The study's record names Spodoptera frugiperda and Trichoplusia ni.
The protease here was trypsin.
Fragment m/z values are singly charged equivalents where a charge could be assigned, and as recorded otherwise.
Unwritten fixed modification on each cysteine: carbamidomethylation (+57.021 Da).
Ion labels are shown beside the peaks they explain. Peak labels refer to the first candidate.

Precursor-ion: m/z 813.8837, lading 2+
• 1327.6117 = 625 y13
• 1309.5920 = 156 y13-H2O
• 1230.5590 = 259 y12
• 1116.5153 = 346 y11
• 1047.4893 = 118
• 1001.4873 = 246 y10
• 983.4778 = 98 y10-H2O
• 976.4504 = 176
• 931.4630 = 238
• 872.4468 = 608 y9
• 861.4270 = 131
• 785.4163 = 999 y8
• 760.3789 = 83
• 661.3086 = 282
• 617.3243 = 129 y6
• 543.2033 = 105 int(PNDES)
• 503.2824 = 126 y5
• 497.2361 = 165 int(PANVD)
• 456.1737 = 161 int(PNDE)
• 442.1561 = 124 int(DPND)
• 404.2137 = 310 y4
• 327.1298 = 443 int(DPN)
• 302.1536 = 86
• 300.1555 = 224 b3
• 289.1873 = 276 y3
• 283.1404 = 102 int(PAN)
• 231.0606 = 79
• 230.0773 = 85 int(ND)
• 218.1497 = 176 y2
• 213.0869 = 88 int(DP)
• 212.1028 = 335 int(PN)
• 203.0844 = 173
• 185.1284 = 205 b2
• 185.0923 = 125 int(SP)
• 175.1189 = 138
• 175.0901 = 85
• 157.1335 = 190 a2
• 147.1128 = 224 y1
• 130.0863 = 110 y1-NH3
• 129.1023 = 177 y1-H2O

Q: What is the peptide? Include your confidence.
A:
* LADPNDESPANVDAAK [confident, 99%]

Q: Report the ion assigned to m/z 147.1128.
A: At m/z 147.1128: y1, corresponding to the last residue (K), charge 1+.